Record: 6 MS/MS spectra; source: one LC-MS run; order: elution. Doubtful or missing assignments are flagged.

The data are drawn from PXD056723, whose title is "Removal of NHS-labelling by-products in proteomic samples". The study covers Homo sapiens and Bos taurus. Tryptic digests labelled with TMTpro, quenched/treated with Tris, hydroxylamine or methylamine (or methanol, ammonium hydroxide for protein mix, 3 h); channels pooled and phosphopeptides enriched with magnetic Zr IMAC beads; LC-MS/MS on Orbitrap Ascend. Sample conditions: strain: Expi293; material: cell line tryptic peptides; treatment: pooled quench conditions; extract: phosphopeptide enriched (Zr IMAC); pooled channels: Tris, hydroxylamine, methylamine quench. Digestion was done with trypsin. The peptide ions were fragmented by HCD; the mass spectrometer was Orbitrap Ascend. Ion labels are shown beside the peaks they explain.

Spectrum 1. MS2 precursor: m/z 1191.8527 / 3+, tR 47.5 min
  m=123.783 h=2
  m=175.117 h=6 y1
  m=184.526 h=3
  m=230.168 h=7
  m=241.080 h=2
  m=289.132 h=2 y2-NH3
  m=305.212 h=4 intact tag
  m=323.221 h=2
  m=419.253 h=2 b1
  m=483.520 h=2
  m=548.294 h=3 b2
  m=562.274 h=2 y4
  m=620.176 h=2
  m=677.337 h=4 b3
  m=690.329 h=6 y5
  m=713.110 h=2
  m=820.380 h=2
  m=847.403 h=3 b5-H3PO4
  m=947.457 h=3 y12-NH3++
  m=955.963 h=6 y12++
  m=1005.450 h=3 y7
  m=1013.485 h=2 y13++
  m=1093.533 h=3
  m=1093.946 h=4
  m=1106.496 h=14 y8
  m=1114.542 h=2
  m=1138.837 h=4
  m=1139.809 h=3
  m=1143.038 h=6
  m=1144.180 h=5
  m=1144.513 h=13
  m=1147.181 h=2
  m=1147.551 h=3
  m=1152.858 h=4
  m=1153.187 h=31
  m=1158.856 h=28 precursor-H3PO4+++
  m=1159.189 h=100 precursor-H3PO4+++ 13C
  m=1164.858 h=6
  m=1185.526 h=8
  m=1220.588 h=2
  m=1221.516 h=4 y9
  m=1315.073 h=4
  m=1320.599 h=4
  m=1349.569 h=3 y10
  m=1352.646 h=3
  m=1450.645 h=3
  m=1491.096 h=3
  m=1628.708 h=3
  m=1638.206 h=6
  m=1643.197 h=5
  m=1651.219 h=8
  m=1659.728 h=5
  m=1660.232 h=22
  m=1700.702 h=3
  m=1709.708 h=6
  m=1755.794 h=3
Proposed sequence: [+304.2071]-NEETS[+79.9663]EESQEDEK[+304.2071]QDTWEQQQMR via the M+1 peak
Chance of being right: 55%
Other contenders: [+304.2071]-NEET[+79.9663]SEESQEDEK[+304.2071]QDTWEQQQMR via the M+1 peak, 25%; [+304.2071]-NEETSEES[+79.9663]QEDEK[+304.2071]QDTWEQQQMR via the M+1 peak, 5%; [+304.2071]-NEET[+79.9663]SEESQ[+0.9840]EDEK[+304.2071]QDTWEQQQMR, 5%

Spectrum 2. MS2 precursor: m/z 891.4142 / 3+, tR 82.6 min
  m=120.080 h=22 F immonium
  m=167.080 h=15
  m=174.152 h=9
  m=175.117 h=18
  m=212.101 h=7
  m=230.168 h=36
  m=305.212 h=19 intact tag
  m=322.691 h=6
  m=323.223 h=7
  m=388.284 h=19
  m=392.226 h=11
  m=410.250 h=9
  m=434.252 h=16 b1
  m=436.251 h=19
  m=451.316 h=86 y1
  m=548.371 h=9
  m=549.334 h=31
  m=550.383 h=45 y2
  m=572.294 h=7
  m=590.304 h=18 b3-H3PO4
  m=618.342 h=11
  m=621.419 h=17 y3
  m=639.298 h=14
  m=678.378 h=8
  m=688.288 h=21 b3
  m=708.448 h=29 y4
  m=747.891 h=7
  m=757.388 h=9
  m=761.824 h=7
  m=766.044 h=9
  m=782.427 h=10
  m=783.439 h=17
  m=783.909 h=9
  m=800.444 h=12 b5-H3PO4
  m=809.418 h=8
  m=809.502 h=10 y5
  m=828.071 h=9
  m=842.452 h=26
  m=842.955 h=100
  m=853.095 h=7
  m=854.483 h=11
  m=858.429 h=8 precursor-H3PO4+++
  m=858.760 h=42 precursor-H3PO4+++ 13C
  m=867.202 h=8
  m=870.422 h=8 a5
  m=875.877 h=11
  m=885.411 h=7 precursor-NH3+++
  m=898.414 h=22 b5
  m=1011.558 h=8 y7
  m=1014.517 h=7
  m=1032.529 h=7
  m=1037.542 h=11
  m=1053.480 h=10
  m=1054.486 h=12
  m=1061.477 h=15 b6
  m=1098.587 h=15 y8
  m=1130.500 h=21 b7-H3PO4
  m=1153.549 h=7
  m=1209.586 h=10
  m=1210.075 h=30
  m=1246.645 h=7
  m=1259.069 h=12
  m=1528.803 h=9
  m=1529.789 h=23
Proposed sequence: [+304.2071]-ESS[+79.9663]PLYS[+79.9663]PTFSDSTSAVK[+304.2071] via the M+1 peak
Chance of being right: 75%
Other contenders: [+304.2071]-ES[+79.9663]SPLYS[+79.9663]PTFSDSTSAVK[+304.2071] via the M+1 peak, 20%

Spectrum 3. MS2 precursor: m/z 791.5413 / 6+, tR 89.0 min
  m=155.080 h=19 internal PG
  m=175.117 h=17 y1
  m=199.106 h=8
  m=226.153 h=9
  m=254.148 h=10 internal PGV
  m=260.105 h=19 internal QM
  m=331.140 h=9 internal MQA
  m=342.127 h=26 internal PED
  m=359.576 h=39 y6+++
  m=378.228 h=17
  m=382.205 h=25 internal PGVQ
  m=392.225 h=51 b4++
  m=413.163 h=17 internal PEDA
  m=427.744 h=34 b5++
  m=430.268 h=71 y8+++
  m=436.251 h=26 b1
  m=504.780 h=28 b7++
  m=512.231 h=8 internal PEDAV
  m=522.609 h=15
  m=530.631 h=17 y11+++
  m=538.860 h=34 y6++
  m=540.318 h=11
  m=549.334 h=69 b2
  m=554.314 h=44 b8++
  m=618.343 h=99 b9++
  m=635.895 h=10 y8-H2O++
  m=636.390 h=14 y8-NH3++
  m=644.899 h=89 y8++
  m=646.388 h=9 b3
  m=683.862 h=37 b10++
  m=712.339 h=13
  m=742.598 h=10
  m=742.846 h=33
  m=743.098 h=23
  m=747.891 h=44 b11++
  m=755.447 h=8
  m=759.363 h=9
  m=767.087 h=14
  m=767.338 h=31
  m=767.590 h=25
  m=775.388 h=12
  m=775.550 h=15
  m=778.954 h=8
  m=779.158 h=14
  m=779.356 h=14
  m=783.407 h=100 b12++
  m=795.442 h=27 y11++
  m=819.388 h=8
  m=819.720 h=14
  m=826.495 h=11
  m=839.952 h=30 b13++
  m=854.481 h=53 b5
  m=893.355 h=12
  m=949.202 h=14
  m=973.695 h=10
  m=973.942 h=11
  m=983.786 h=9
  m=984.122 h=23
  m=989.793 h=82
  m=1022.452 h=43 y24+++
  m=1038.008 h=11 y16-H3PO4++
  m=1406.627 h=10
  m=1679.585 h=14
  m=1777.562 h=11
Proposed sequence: [+304.2071]-MLPHAPGVQMQAIPEDAVHEDS[+79.9663]GDEDGEDPDK[+304.2071]RISIR via the M+1 peak
Chance of being right: 90%

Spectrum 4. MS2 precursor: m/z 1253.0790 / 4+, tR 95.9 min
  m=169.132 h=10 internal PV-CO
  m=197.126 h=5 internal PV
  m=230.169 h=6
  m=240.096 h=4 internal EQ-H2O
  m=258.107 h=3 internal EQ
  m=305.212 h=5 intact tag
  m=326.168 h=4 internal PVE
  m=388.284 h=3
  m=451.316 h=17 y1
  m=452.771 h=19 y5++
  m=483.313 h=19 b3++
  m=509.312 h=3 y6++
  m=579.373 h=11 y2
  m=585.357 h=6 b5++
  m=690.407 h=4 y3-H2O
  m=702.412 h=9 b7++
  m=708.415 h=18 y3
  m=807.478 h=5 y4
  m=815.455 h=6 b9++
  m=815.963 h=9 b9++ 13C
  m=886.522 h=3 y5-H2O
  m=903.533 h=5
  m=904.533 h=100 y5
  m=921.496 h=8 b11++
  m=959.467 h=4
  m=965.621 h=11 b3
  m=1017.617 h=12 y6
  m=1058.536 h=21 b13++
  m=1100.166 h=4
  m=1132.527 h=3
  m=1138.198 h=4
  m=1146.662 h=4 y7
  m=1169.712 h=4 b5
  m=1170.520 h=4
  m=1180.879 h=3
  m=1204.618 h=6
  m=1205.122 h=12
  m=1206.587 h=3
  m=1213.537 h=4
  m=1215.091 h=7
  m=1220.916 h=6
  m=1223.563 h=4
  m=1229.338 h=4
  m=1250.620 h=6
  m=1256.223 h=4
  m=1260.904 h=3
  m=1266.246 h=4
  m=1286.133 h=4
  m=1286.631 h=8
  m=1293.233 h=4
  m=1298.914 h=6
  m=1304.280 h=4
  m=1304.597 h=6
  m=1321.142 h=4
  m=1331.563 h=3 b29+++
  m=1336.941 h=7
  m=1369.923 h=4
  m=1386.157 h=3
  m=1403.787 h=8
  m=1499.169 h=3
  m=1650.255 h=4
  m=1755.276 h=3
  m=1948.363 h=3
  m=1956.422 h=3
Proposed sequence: [+304.2071]-LK[+304.2071]N[+0.9840]GFPHPEPDC[+57.0215]NPS[+79.9663]EAASEESNS[+79.9663]EIEQEIPVEQK[+304.2071]
Chance of being right: 90%

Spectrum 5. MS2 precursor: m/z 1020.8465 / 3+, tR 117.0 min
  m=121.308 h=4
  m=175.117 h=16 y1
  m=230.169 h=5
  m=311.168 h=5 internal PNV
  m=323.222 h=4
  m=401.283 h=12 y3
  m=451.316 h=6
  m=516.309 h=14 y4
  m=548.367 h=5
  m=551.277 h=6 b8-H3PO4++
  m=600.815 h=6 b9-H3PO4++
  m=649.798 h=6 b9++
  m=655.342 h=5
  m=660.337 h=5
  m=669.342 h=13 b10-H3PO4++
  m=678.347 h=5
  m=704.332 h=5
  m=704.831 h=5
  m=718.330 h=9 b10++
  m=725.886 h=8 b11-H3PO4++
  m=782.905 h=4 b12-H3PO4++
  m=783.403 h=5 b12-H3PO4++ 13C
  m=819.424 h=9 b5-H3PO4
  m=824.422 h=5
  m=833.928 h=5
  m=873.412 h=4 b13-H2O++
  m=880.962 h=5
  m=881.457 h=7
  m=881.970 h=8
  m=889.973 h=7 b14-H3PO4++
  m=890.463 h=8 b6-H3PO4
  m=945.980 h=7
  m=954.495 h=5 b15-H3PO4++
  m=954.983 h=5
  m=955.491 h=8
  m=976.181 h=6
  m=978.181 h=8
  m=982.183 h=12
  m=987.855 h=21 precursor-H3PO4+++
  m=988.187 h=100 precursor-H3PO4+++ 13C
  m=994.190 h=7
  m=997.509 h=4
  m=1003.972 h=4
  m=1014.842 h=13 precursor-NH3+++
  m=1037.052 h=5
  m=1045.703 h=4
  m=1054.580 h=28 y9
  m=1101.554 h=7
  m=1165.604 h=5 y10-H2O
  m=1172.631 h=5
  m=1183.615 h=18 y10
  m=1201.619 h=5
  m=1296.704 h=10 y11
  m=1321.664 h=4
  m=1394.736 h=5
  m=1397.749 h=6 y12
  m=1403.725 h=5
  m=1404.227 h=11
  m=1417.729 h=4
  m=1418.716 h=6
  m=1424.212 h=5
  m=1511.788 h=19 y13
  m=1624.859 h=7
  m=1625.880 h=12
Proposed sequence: [+304.2071]-DRSSS[+79.9663]APNVHINTIEPVNIDDLIR via the M+1 peak
Chance of being right: 50%
Other contenders: [+304.2071]-DRSS[+79.9663]SAPNVHINTIEPVNIDDLIR via the M+1 peak, 25%; [+304.2071]-DRS[+79.9663]SSAPNVHINTIEPVNIDDLIR via the M+1 peak, 20%

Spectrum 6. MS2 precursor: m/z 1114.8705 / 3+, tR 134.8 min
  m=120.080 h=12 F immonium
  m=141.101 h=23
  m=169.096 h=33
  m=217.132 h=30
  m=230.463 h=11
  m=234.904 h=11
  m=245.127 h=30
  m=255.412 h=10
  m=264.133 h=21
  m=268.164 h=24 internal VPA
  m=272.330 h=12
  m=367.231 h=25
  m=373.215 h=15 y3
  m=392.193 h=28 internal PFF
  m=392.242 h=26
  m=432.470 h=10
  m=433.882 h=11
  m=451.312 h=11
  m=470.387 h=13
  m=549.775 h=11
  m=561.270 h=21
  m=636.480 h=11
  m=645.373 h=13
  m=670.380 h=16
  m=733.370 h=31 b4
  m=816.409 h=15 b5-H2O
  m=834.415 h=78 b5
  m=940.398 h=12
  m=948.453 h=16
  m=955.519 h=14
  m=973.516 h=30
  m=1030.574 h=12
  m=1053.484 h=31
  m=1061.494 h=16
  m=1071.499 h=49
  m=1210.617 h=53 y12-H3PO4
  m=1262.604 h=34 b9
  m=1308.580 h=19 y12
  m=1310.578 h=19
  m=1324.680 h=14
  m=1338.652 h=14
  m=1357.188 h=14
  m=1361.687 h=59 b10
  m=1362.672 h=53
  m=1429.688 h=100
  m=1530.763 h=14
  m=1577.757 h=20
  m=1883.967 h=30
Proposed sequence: [+304.2071]-NQGETPTTEVPAPFFLPASLSANNT[+79.9663]PTR via the M+1 peak
Chance of being right: 55%
Other contenders: [+304.2071]-NQGETPTTEVPAPFFLPASLS[+79.9663]ANNTPTR via the M+1 peak, 20%; [+304.2071]-NQGETPTTEVPAPFFLPAS[+79.9663]LSANNTPTR via the M+1 peak, 10%